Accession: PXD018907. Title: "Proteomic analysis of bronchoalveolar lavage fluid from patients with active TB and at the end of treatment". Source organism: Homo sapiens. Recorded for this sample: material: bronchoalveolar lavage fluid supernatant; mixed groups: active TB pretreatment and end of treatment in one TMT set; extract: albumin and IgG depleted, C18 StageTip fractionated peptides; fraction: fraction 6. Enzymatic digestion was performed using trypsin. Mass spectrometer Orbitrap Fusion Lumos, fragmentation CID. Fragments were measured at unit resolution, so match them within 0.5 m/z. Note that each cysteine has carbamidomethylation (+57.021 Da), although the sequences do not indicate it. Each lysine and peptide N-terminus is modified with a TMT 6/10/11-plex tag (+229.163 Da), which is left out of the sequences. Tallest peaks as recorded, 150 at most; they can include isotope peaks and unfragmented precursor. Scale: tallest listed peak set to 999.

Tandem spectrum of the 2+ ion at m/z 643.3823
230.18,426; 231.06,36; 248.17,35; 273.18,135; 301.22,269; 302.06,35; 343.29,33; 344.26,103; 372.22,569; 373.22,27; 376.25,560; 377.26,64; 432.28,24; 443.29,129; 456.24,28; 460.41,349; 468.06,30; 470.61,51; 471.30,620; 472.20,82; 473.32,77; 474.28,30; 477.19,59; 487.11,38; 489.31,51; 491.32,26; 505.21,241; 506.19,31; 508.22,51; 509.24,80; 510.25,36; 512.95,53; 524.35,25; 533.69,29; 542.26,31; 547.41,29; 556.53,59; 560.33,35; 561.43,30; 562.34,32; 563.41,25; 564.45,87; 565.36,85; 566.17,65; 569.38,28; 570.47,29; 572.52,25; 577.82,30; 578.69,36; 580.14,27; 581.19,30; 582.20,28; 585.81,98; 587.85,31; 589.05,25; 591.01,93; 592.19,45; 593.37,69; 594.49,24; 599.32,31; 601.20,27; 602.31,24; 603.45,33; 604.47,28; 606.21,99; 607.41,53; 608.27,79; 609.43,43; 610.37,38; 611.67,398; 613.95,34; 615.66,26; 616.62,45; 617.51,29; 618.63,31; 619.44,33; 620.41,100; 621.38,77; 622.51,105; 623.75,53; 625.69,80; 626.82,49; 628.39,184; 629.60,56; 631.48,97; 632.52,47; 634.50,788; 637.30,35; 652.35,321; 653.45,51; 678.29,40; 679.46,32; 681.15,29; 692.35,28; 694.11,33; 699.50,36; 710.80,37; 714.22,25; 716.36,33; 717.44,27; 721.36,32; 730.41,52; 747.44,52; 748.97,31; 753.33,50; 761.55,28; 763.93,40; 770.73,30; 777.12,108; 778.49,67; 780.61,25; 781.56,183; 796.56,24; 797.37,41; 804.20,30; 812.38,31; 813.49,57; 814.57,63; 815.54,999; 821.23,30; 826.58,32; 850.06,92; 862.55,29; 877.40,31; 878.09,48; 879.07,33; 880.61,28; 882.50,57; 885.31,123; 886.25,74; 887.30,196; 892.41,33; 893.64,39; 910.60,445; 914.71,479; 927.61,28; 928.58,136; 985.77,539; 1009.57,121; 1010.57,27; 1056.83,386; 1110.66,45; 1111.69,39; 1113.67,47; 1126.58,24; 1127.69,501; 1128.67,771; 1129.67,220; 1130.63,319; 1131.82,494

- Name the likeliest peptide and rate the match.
  AAVYFEK, probability 0.99

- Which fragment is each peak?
  - a1, 273.18
- b1, 301.22
- a2, 344.26
- b2, 372.22
- b2 13C, 373.22
- y1, 376.25
- y1 13C, 377.26
- a3, 443.29
- b3, 471.30
- b3 13C, 472.20
- y2, 505.21
- y2 13C, 506.19
- y3, 652.35
- y3 13C, 653.45
- b5, 781.56
- y4, 815.54
- b6, 910.60
- y5, 914.71
- y6, 985.77

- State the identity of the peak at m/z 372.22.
  The ion at m/z 372.22 is b2, corresponding to the first 2 residues (AA), charge 1+.